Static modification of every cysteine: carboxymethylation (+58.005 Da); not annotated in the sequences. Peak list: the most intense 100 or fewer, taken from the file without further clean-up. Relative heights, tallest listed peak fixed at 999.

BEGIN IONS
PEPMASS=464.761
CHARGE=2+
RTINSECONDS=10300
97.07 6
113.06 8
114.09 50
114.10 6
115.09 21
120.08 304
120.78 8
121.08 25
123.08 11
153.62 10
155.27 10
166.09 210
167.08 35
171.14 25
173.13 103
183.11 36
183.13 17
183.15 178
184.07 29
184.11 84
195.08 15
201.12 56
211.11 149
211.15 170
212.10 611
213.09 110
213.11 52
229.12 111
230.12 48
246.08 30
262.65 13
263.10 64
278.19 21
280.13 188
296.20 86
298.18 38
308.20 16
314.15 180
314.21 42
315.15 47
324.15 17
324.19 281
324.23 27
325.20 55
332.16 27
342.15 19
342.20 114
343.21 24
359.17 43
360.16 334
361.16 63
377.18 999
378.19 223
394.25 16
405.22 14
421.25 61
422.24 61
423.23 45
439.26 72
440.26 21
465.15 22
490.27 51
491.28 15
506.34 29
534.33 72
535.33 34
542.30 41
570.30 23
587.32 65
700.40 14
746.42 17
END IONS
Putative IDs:
1) [Formyl]-ISLPLPNF (45%)
2) IS[Formyl]LPLPNF (45%)
Explained peaks for the first candidate: 114.09 [a1], 120.08 [imm(F)], 121.08 [imm(F) iso1], 166.09 [y1], 183.15 [internal LP-28], 184.11 [internal PN-28], 201.12 [a2], 211.11 [b2-18], 211.15 [internal LP], 212.10 [internal PN], 213.11 [internal PN iso1], 229.12 [b2], 263.10 [y2-17], 280.13 [y2], 298.18 [internal SLP], 308.20 [internal PLP], 314.21 [a3], 324.19 [b3-18], 324.23 [internal LPL], 325.20 [b3-18 iso1], 342.20 [b3], 343.21 [b3 iso1], 359.17 [y3-18], 360.16 [y3-17], 361.16 [y3-17 iso1], 377.18 [y3], 378.19 [y3 iso1], 421.25 [b4-18], 422.24 [internal PLPN], 439.26 [b4], 440.26 [b4 iso1], 490.27 [y4], 491.28 [y4 iso1], 534.33 [b5-18], 535.33 [b5-18 iso1], 570.30 [y5-17], 587.32 [y5], 700.40 [y6]

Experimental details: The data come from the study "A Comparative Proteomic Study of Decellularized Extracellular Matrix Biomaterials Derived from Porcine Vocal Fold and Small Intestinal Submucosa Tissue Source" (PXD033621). The analysed material came from Sus scrofa. The sample: material: vocal fold; treatment: decellularized. Digest: trypsin. Analysis was carried out on Orbitrap Fusion.